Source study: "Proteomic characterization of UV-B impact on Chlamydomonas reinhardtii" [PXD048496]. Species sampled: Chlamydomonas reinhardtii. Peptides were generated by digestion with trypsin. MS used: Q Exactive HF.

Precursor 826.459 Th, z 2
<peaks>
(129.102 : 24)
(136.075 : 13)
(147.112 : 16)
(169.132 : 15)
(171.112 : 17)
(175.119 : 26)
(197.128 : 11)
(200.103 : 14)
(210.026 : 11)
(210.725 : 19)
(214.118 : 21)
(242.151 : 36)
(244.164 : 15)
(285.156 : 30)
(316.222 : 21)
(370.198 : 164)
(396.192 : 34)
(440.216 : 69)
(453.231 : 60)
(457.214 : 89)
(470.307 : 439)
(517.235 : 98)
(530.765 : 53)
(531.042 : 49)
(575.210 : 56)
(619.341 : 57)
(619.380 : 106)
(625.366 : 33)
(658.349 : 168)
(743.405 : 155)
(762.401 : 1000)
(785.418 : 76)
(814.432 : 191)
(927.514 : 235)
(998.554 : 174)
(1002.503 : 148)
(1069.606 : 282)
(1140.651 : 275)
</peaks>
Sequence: AVAAAQAAALASADPVVR
Conf.: 0.99
PTMs: none
Molecular formula: C71H122N22O23
Matched intensity: 44%
Bond coverage: 10 of 17
Protein match: eIF5Bbm (EIF5Bbp, D5LAU2)
Location: 295-312
Species: Chlamydomonas reinhardtii
Order not fixed by the main ion series: A1-V2, A4-Q6, S12-D14, P15-V17
Explained peaks:
mz,ion
169.132,int(PV-CO)
171.112,b2
175.119,y1
197.128,int(PV)
200.103,int(AQ)
214.118,int(AAA)
242.151,b3
470.307,y4
743.405,y7
814.432,y8
927.514,y9
998.554,y10
1069.606,y11
1140.651,y12